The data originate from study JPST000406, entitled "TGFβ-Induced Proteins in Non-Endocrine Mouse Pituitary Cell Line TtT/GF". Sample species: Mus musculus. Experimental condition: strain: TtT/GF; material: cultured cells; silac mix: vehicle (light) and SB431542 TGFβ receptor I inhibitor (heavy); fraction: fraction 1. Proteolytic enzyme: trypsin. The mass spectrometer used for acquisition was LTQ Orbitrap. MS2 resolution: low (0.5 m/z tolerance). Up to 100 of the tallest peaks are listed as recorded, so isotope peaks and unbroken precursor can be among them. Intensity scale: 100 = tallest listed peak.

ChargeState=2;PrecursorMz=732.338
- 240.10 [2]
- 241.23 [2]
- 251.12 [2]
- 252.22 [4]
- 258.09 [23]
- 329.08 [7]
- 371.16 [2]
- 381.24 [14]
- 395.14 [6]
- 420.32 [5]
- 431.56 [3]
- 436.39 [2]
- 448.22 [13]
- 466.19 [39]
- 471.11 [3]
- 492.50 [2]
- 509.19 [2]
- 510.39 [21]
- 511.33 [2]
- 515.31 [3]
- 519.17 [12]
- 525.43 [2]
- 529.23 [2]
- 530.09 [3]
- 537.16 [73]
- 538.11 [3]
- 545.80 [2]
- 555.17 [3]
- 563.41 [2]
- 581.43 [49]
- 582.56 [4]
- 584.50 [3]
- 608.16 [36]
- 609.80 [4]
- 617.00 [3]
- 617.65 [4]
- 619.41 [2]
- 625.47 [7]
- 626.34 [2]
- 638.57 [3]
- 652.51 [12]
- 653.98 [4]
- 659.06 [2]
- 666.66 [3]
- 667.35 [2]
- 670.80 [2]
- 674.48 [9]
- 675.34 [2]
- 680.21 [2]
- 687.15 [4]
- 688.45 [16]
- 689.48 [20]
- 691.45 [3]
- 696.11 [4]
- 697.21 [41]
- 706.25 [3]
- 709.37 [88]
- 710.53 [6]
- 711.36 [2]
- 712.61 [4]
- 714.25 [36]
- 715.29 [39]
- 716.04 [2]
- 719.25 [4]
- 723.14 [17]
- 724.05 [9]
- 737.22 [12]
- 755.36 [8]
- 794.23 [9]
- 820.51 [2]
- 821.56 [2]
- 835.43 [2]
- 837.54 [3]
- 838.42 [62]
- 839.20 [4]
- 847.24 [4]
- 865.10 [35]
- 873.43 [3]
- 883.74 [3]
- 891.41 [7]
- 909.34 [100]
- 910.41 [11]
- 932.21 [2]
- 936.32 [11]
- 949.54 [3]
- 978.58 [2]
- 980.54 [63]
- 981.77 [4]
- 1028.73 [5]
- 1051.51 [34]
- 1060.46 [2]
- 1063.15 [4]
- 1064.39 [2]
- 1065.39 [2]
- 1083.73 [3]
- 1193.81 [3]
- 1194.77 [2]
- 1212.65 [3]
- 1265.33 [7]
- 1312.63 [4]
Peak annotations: 252.22 y2 +AR(+6); 381.24 y3 +E; 510.39 y4 +E; 581.43 y5 +A; 652.51 y6 +A; 709.37 y7 +G; 838.42 y8 +E; 909.34 y9 +A; 980.54 y10 +A; 1051.51 y11 +A; 555.17 b6; 626.34 b7 +A; 755.36 b8 +E; 1212.65 b13; 691.45 y7-H2O; 820.51 y8-H2O; 891.41 y9-H2O; 395.14 b4-H2O; 466.19 b5-H2O; 537.16 b6-H2O; 737.22 b8-H2O; 794.23 b9-H2O; 936.32 b11-H2O; 723.14 p-H2O++; 511.33 y4 iso1; 538.11 b6-H2O iso1; 582.56 y5 iso1; 710.53 y7 iso1; 910.41 y9 iso1
Ranking:
#1 EPGEAAAEGAAEEAR(+6) (confident)
Chemical formula: C52[13C]6H92N18O26; Backbone bonds with an ion: 10 of 14; Taxon: Mus musculus; Neutral mass: 1462.661 Da